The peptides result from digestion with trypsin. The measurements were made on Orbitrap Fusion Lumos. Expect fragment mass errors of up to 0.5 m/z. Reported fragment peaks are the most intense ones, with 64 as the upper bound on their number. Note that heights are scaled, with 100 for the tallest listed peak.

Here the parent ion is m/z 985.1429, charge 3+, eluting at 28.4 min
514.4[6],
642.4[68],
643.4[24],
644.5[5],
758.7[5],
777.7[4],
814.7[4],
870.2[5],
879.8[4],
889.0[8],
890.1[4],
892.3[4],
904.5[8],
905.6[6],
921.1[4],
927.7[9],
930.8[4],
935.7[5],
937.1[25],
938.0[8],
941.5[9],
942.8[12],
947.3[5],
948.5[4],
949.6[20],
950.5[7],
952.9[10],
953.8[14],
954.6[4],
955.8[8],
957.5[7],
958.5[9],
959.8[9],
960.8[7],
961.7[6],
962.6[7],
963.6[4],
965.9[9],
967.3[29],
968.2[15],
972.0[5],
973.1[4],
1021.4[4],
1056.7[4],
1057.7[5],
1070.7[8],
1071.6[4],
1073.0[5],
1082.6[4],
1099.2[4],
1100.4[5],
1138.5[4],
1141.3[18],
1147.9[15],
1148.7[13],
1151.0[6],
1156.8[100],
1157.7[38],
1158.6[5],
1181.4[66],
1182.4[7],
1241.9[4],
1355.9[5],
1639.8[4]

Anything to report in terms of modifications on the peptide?
No modifications to list.

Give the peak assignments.
642.4: y5 | 927.7: y8 +LGD | 1056.7: y9 +E | 758.7: y13²⁺ | 879.8: y15²⁺ +NE | 972.0: y17²⁺ +AL | 1141.3: y20²⁺ +HSN | 1355.9: y24²⁺ | 904.5: y24³⁺ | 942.8: y25³⁺ +D | 1082.6: b10 | 777.7: b14²⁺ | 949.6: b17²⁺ +TQD | 1070.7: b19²⁺ +EL | 1099.2: b20²⁺ +G | 1156.8: b21²⁺ +D | 1181.4: y21-H2O²⁺ | 1147.9: b21-H2O²⁺ or b21-NH3²⁺ | 643.4: y5 13C

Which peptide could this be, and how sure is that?
KDTQTVHSNALNEDTQDELGDPRLEK, near certain

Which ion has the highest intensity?
The m/z 1156.8 peak is b21²⁺, meaning the first 21 residues (KDTQTVHSNALNEDTQDELGD), charge 2+.

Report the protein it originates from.
Alpha-2-macroglobulin receptor-associated protein (Lrpap1, Q99068), residues 131 to 156.

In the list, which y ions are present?
y5, y8, y9, y13, y15, y17, y20, y24 and y25.